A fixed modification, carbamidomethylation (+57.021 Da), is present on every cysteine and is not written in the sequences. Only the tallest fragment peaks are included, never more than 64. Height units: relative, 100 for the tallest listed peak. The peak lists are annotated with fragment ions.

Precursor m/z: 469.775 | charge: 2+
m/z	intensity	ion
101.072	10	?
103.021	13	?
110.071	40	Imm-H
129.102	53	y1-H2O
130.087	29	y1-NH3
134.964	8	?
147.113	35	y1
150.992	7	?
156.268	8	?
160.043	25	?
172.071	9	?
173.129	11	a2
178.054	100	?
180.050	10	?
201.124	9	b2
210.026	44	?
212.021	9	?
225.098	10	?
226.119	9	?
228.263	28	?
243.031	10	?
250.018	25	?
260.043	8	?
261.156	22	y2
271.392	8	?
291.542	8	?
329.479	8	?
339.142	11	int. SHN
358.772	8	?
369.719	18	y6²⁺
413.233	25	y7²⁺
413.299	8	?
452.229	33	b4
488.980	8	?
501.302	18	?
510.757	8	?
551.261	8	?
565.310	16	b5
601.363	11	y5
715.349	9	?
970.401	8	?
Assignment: ISHNIINK, 99%
Chemical formula: C41H71N13O12 | Calculated mass: 937.5345 Da | Matched intensity: 42% | Bonds covered: 7 of 7 | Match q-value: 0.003 | Protein: LOW QUALITY PROTEIN: fatty acid synthase-like (LOC112464770, A0A6J1QZF0) | Order taken from the database: none

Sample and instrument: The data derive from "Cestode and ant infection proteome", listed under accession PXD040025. The sample was taken from Temnothorax nylanderi. Cleavage enzyme: trypsin. MS/MS on Q Exactive HF, fragmentation by HCD.